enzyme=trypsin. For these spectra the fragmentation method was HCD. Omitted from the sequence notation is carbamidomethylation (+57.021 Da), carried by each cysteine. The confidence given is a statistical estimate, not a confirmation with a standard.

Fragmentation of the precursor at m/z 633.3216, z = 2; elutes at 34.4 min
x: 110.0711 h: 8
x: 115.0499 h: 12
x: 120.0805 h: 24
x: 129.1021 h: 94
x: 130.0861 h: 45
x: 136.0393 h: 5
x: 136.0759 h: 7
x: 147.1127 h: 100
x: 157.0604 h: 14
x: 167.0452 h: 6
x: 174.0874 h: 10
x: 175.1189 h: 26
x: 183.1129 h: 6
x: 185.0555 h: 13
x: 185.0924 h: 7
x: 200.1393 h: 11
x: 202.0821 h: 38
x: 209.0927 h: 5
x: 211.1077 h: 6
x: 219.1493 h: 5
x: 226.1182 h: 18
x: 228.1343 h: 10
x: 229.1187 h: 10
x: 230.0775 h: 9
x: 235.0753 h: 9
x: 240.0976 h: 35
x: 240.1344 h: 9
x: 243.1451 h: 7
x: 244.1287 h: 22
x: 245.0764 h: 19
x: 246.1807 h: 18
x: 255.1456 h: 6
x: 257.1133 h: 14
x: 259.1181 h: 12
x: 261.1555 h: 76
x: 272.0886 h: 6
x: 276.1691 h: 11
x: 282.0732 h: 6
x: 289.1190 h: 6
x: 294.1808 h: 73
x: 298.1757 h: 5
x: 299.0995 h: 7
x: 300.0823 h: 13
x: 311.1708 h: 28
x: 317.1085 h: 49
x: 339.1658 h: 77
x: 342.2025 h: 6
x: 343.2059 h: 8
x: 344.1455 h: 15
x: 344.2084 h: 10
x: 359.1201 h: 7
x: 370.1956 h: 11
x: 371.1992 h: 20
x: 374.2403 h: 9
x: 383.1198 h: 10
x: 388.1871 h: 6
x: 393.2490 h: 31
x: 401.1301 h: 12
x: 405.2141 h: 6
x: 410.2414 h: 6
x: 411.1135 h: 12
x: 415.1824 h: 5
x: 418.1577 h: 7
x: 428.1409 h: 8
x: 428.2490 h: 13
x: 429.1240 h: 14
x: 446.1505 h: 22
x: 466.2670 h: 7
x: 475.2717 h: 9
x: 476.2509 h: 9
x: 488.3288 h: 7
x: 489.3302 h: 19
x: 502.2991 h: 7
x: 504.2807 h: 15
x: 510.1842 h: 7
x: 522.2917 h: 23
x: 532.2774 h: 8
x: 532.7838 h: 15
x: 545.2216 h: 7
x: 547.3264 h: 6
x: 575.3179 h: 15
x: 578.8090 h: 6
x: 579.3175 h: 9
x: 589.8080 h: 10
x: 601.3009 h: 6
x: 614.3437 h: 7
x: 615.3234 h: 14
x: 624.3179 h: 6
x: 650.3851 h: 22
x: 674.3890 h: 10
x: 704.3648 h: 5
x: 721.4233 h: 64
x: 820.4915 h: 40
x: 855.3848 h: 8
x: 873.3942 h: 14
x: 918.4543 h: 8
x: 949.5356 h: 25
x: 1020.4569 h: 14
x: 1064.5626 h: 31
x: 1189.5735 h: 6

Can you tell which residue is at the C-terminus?
Lysine (K).

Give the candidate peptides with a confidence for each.
SNDEVAKEFVK (firm)

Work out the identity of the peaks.
147.11 = y1 +K, 246.18 = y2 +V, 393.25 = y3 +F, 522.29 = y4 +E, 650.39 = y5 +K, 721.42 = y6 +A, 820.49 = y7 +V, 949.54 = y8 +E, 475.27 = y8(2+), 1064.56 = y9 +D, 532.78 = y9(2+), 589.81 = y10(2+) +N, 202.08 = b2 +SN, 317.11 = b3 +D, 446.15 = b4 +E, 545.22 = b5 +V, 873.39 = b8 +AKE, 1020.46 = b9 +F, 129.10 = y1-H2O, 130.09 = y1-NH3, 504.28 = y4-H2O, 466.27 = y8-H2O(2+), 185.06 = b2-NH3, 299.10 = b3-H2O, 300.08 = b3-NH3, 428.14 = b4-H2O, 429.12 = b4-NH3, 855.38 = b8-H2O, 174.09 = a2, 418.16 = a4, 624.32 = parent-H2O(2+), 200.14 = int(AK), 211.11 = int(EV-H2O), 229.12 = int(EV), 230.08 = int(ND), 245.08 = int(DE), 344.15 = int(DEV), 359.12 = int(NDE), 405.21 = int(KEF), 415.18 = int(DEVA), 428.25 = int(EVAK), 476.25 = int(AKEF), 120.08 = imm F

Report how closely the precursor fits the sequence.
m/z (calc) = 633.3222; error = -1.0 ppm.

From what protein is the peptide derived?
Protein unc-13 homolog A (UNC13A, Q9UPW8), residues 1676 to 1686.